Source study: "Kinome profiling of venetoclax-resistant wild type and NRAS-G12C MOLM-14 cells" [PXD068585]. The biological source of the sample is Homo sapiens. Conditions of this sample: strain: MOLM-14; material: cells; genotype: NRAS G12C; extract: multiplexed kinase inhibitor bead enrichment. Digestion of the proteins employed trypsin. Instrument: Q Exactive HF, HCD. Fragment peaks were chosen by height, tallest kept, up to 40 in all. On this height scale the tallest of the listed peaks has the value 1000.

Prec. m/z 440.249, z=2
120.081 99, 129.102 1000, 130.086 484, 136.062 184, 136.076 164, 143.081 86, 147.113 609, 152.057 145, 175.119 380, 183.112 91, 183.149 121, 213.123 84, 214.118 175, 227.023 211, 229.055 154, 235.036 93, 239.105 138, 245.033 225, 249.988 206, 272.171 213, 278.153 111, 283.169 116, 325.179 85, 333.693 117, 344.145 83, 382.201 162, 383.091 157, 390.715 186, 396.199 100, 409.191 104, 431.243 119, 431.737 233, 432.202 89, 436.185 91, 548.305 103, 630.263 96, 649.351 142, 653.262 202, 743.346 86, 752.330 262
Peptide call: VNTHRPR
Est. probability: 0.98
Molecular formula: C36H62N16O10; Calculated monoisotopic mass: 878.4835 Da; Explained intensity: 27%; Cleavages seen: 5 of 6; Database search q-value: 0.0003; Order not shown by the fragments: H4-R5
Peaks accounted for:
120.081 99 unassigned, 129.102 1000 unassigned, 130.086 484 unassigned, 136.062 184 unassigned, 136.076 164 unassigned, 143.081 86 unassigned, 147.113 609 unassigned, 152.057 145 unassigned, 175.119 380 y1, 183.112 91 unassigned, 183.149 121 unassigned, 213.123 84 unassigned, 214.118 175 b2, 227.023 211 unassigned, 229.055 154 unassigned, 235.036 93 unassigned, 239.105 138 unassigned, 245.033 225 unassigned, 249.988 206 unassigned, 272.171 213 y2, 278.153 111 unassigned, 283.169 116 y4^2, 325.179 85 y5-17^2, 333.693 117 y5^2, 344.145 83 unassigned, 382.201 162 y6-17^2, 383.091 157 unassigned, 390.715 186 y6^2, 396.199 100 unassigned, 409.191 104 unassigned, 431.243 119 precursor-18^2, 431.737 233 precursor-17^2, 432.202 89 unassigned, 436.185 91 unassigned, 548.305 103 y4-17, 630.263 96 unassigned, 649.351 142 y5-17, 653.262 202 unassigned, 743.346 86 unassigned, 752.330 262 unassigned